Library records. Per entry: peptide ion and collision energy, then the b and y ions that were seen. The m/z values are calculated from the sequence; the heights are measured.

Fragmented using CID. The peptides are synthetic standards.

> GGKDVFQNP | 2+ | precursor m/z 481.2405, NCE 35
-----
[229.124,25] "b5^2"
[230.114,180] "y2"
[243.145,314] "b3"
[358.172,117] "y3"
[423.709,167] "b8^2"
[424.219,148] "y7^2"
[457.241,345] "b5"
[505.241,243] "y4"
[604.309,158] "y5"
[719.336,999] "y6"
[732.367,398] "b7"
[846.410,571] "b8"
[847.431,317] "y7"
[904.452,1] "y8"
-----

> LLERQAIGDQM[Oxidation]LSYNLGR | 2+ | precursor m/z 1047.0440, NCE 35
-----
[345.224,9] "y3"
[356.218,3] "b3"
[459.267,18] "y4"
[498.777,6] "b9^2"
[512.319,30] "b4"
[622.331,28] "y5"
[635.298,3] "y11^2"
[636.324,8] "b11^2"
[640.378,20] "b5"
[709.363,37] "y6"
[711.415,20] "b6"
[727.359,2] "y13^2"
[736.382,3] "b13^2"
[791.388,6] "y14^2"
[817.914,2] "b14^2"
[822.447,33] "y7"
[824.499,39] "b7"
[869.439,136] "y15^2"
[874.935,7] "b15^2"
[881.520,22] "b8"
[931.477,14] "b16^2"
[933.960,18] "y16^2"
[969.482,12] "y8"
[990.502,12] "y17^2"
[996.547,999] "b9"
[1097.541,399] "y9"
[1124.606,17] "b10"
[1212.568,6] "y10"
[1269.589,27] "y11"
[1271.641,15] "b11"
[1382.673,13] "y12"
[1384.725,18] "b12"
[1453.710,14] "y13"
[1471.757,3] "b13"
[1581.769,8] "y14"
[1634.821,7] "b14"
[1737.870,1] "y15"
[1748.864,1] "b15"
[1918.969,7] "b17"
-----

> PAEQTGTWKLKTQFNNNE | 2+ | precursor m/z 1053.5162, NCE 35
-----
[298.140,30] "b3"
[376.146,46] "y3"
[426.198,173] "b4"
[490.189,117] "y4"
[500.248,13] "b9^2"
[527.246,90] "b5"
[554.275,12] "y9^2"
[584.267,82] "b6"
[618.323,29] "y10^2"
[637.258,222] "y5"
[671.362,20] "b12^2"
[685.315,145] "b7"
[711.362,23] "y11^2"
[735.391,72] "b13^2"
[761.886,26] "y12^2"
[765.316,139] "y6"
[790.397,17] "y13^2"
[840.921,53] "y14^2"
[865.947,249] "b15^2"
[866.364,655] "y7"
[871.394,251] "b8"
[904.950,279] "y15^2"
[922.968,268] "b16^2"
[994.459,679] "y8"
[999.489,295] "b9"
[1107.543,610] "y9"
[1112.573,737] "b10"
[1235.638,563] "y10"
[1240.668,999] "b11"
[1341.716,227] "b12"
[1421.717,294] "y11"
[1469.775,552] "b13"
[1522.765,120] "y12"
[1579.786,219] "y13"
[1616.843,281] "b14"
[1680.834,149] "y14"
[1730.886,58] "b15"
[1808.893,18] "y15"
[1844.929,6] "b16"
[1937.935,2] "y16"
-----

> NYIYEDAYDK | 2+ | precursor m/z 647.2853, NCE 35
-----
[262.140,38] "y2"
[278.114,205] "b2"
[306.137,1] "y5^2"
[391.198,332] "b3"
[425.203,51] "y3"
[452.190,2] "y7^2"
[496.240,46] "y4"
[508.732,20] "y8^2"
[554.261,79] "b4"
[590.264,84] "y9^2"
[611.267,162] "y5"
[683.304,40] "b5"
[740.310,188] "y6"
[798.330,27] "b6"
[869.368,30] "b7"
[903.373,999] "y7"
[1016.457,334] "y8"
[1032.431,27] "b8"
[1147.458,38] "b9"
[1179.520,7] "y9"
-----

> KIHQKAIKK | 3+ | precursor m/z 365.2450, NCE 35
-----
[138.108,5] "y2^2"
[147.113,45] "y1"
[190.126,2] "b3^2"
[194.650,2] "y3^2"
[230.168,24] "y4^2"
[242.186,18] "b2"
[254.156,15] "b4^2"
[275.208,7] "y2"
[294.216,26] "y5^2"
[318.203,107] "b5^2"
[353.722,999] "b6^2"
[358.245,137] "y6^2"
[379.245,29] "b3"
[388.292,11] "y3"
[410.264,10] "b7^2"
[426.774,20] "y7^2"
[459.329,44] "y4"
[474.311,290] "b8^2"
[483.316,326] "y8^2"
[507.304,6] "b4"
[587.424,14] "y5"
[706.436,9] "b6"
[715.482,2] "y6"
[819.520,15] "b7"
-----

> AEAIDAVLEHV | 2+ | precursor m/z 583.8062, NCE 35
-----
[201.087,242] "b2"
[255.145,94] "y2"
[272.124,302] "b3"
[384.188,174] "y3"
[385.208,248] "b4"
[391.706,1] "y7^2"
[448.248,10] "y8^2"
[483.766,68] "y9^2"
[497.272,682] "y4"
[500.235,143] "b5"
[525.267,537] "b10^2"
[548.288,28] "y10^2"
[571.272,121] "b6"
[596.340,246] "y5"
[667.377,257] "y6"
[670.341,444] "b7"
[782.404,999] "y7"
[783.425,469] "b8"
[895.488,288] "y8"
[912.467,103] "b9"
[966.525,595] "y9"
[1049.526,35] "b10"
[1095.568,1] "y10"
-----

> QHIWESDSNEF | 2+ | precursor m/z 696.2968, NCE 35
-----
[266.125,21] "b2"
[295.129,19] "y2"
[379.209,65] "b3"
[391.185,7] "b6^2"
[409.172,16] "y3"
[448.698,11] "b7^2"
[492.215,6] "b8^2"
[496.204,29] "y4"
[549.236,62] "b9^2"
[565.288,69] "b4"
[611.231,20] "y5"
[613.757,999] "b10^2"
[632.267,42] "y10^2"
[694.331,1] "b5"
[698.263,1] "y6"
[781.363,45] "b6"
[827.305,48] "y7"
[896.390,59] "b7"
[983.422,44] "b8"
[1013.385,31] "y8"
[1097.465,74] "b9"
[1126.469,8] "y9"
[1226.507,38] "b10"
[1263.528,1] "y10"
-----

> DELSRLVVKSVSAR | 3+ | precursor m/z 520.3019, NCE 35
-----
[167.098,2] "y3^2"
[175.119,143] "y1"
[245.077,204] "b2"
[246.156,61] "y2"
[260.148,12] "y5^2"
[301.151,22] "b5^2"
[324.195,248] "y6^2"
[333.188,297] "y3"
[357.693,72] "b6^2"
[358.161,42] "b3"
[373.730,109] "y7^2"
[407.227,66] "b7^2"
[423.264,51] "y8^2"
[432.257,476] "y4"
[445.193,41] "b4"
[479.806,31] "y9^2"
[519.289,3] "y5"
[520.809,2] "b9^2"
[557.856,60] "y10^2"
[564.325,282] "b10^2"
[601.294,429] "b5"
[601.372,429] "y11^2"
[613.859,69] "b11^2"
[647.383,628] "y6"
[657.914,685] "y12^2"
[692.893,24] "b13^2"
[714.378,266] "b6"
[746.452,292] "y7"
[813.446,652] "b7"
[845.520,16] "y8"
[912.515,999] "b8"
[958.604,5] "y9"
[1040.610,61] "b9"
[1114.705,1] "y10"
[1127.642,1] "b10"
[1226.710,1] "b11"
-----

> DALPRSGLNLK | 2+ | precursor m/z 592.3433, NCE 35
-----
[187.071,106] "b2"
[260.197,130] "y2"
[272.676,53] "y5^2"
[277.158,3] "b5^2"
[300.155,71] "b3"
[316.192,5] "y6^2"
[320.674,1] "b6^2"
[349.185,3] "b7^2"
[374.240,77] "y3"
[394.243,3] "y7^2"
[397.208,8] "b4"
[405.727,8] "b8^2"
[487.324,26] "y4"
[519.291,39] "b10^2"
[544.345,38] "y5"
[553.309,72] "b5"
[631.377,95] "y6"
[640.341,28] "b6"
[697.363,42] "b7"
[787.478,38] "y7"
[810.447,269] "b8"
[884.531,999] "y8"
[924.490,829] "b9"
[997.615,49] "y9"
[1037.574,736] "b10"
[1068.652,1] "y10"
-----

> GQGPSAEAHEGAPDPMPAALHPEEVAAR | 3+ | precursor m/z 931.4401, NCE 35
-----
[273.156,7] "y5^2"
[317.193,8] "y3"
[340.162,45] "b4"
[386.203,35] "y7^2"
[416.262,66] "y4"
[418.188,18] "b9^2"
[427.194,29] "b5"
[454.733,74] "y8^2"
[498.231,37] "b6"
[511.220,45] "b11^2"
[511.275,45] "y9^2"
[545.304,22] "y5"
[546.739,80] "b12^2"
[546.793,80] "y10^2"
[582.312,17] "y11^2"
[595.265,15] "b13^2"
[627.273,320] "b7"
[630.838,343] "y12^2"
[674.347,87] "y6"
[696.359,128] "y13^2"
[698.310,108] "b8"
[701.305,99] "b15^2"
[744.885,999] "y14^2"
[766.825,237] "b16^2"
[771.400,792] "y7"
[802.398,173] "y15^2"
[815.352,85] "b17^2"
[835.369,179] "b9"
[850.870,426] "b18^2"
[850.925,426] "y16^2"
[886.389,164] "b19^2"
[886.443,164] "y17^2"
[908.458,460] "y8"
[942.931,95] "b20^2"
[964.412,224] "b10"
[979.475,134] "y19^2"
[1011.460,361] "b21^2"
[1021.433,184] "b11"
[1021.543,184] "y9"
[1048.005,129] "y20^2"
[1059.987,151] "b22^2"
[1092.470,259] "b12"
[1092.580,259] "y10"
[1124.508,43] "b23^2"
[1148.045,177] "y22^2"
[1163.617,120] "y11"
[1183.563,176] "y23^2"
[1189.029,89] "b24^2"
[1189.523,110] "b13"
[1227.079,70] "y24^2"
[1238.563,59] "b25^2"
[1260.670,589] "y12"
[1304.116,124] "y26^2"
[1304.550,657] "b14"
[1309.601,122] "b27^2"
[1368.146,38] "y27^2"
[1391.710,14] "y13"
[1401.603,33] "b15"
[1488.763,108] "y14"
[1771.880,7] "y17"
[1884.854,22] "b20"
-----

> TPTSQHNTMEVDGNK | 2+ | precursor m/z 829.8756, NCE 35
-----
[300.155,76] "b3"
[318.177,339] "y3"
[433.204,160] "y4"
[434.201,109] "b8^2"
[515.246,162] "b5"
[532.273,363] "y5"
[564.243,141] "b10^2"
[613.777,36] "b11^2"
[652.305,54] "b6"
[661.315,89] "y6"
[730.825,553] "y13^2"
[756.823,137] "b14^2"
[766.348,574] "b7"
[779.352,312] "y14^2"
[792.356,170] "y7"
[867.396,222] "b8"
[893.403,304] "y8"
[998.436,113] "b9"
[1007.446,272] "y9"
[1127.479,667] "b10"
[1144.505,999] "y10"
[1226.547,610] "b11"
[1272.564,51] "y11"
[1341.574,700] "b12"
[1359.596,107] "y12"
[1512.638,155] "b14"
-----

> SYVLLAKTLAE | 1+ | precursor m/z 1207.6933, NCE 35
-----
[332.182,1] "y3"
[350.171,25] "b3"
[433.229,4] "y4"
[463.255,76] "b4"
[561.324,110] "y5"
[576.339,168] "b5"
[632.361,100] "y6"
[647.376,335] "b6"
[745.445,56] "y7"
[775.471,138] "b7"
[858.529,321] "y8"
[876.519,600] "b8"
[957.598,23] "y9"
[989.603,652] "b9"
[1060.640,999] "b10"
[1120.661,3] "y10"
-----

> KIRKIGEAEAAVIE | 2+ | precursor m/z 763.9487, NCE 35
-----
[242.186,6] "b2"
[261.145,12] "y2"
[360.213,3] "y3"
[398.287,10] "b3"
[413.269,5] "b7^2"
[431.250,4] "y4"
[448.787,4] "b8^2"
[502.287,7] "y5"
[513.309,20] "b9^2"
[526.382,14] "b4"
[548.827,44] "b10^2"
[565.309,3] "y11^2"
[584.346,214] "b11^2"
[631.330,4] "y6"
[633.880,999] "b12^2"
[639.466,30] "b5"
[643.359,7] "y12^2"
[690.422,995] "b13^2"
[696.488,12] "b6"
[699.901,53] "y13^2"
[702.367,10] "y7"
[825.531,36] "b7"
[831.409,1] "y8"
[888.431,4] "y9"
[896.568,19] "b8"
[1001.515,2] "y10"
[1025.610,49] "b9"
[1096.647,26] "b10"
[1129.610,8] "y11"
[1167.684,37] "b11"
[1266.753,35] "b12"
[1285.711,4] "y12"
[1379.837,2] "b13"
[1398.795,2] "y13"
-----

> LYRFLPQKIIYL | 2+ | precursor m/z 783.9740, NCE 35
-----
[277.155,28] "b2"
[295.165,48] "y2"
[389.247,3] "y6^2"
[408.249,16] "y3"
[433.256,68] "b3"
[494.315,6] "y8^2"
[521.333,14] "y4"
[523.811,84] "b8^2"
[567.850,6] "y9^2"
[580.324,881] "b4"
[580.353,881] "b9^2"
[636.895,503] "b10^2"
[649.428,29] "y5"
[693.408,999] "b5"
[718.427,303] "b11^2"
[727.432,87] "y11^2"
[790.461,23] "b6"
[874.540,133] "y7"
[918.520,166] "b7"
[987.624,10] "y8"
[1046.615,124] "b8"
[1134.692,13] "y9"
[1159.699,145] "b9"
[1272.783,58] "b10"
[1290.793,2] "y10"
[1435.846,2] "b11"
-----